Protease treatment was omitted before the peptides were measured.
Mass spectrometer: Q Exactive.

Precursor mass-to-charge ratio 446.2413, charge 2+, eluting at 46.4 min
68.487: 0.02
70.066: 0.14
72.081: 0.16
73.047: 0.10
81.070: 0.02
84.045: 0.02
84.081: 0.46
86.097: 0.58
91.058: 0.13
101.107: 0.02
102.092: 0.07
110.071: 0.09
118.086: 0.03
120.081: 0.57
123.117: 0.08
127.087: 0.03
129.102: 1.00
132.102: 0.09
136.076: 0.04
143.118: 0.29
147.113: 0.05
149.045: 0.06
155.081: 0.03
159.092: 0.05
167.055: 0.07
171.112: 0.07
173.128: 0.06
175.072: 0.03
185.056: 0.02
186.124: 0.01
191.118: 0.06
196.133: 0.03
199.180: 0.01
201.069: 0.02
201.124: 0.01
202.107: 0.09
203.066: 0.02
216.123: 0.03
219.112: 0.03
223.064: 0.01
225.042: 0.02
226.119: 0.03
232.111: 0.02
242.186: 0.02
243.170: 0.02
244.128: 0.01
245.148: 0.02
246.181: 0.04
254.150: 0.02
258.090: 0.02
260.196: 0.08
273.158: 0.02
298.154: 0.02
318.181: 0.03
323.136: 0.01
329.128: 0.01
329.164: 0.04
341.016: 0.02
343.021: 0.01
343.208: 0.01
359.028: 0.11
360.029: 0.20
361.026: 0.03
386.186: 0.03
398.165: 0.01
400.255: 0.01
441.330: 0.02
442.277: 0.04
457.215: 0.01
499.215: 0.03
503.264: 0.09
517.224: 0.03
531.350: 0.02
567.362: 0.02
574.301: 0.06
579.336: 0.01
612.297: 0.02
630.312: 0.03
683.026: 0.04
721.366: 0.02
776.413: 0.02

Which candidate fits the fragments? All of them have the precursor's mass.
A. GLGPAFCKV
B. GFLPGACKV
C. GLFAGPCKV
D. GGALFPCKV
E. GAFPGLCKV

Choose C, GLFAGPCKV. Count the b and y ions that match: 4 for A, 4 for B, 7 for C, 2 for D and 2 for E.

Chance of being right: 90%
Assigned peaks:
L/I immonium	86.097
F immonium	120.081
K-NH3 immonium	84.081
a2	143.118
V immonium	72.081
P immonium	70.066
y5	503.264
b2	171.112
y6	574.301
y2	246.181
int PCK	329.164
int AGP	226.119
int GPCK	386.186
b3	318.181
y1	118.086
y7	721.366
int GPC	258.090
K immonium	101.107
int AGPC	329.128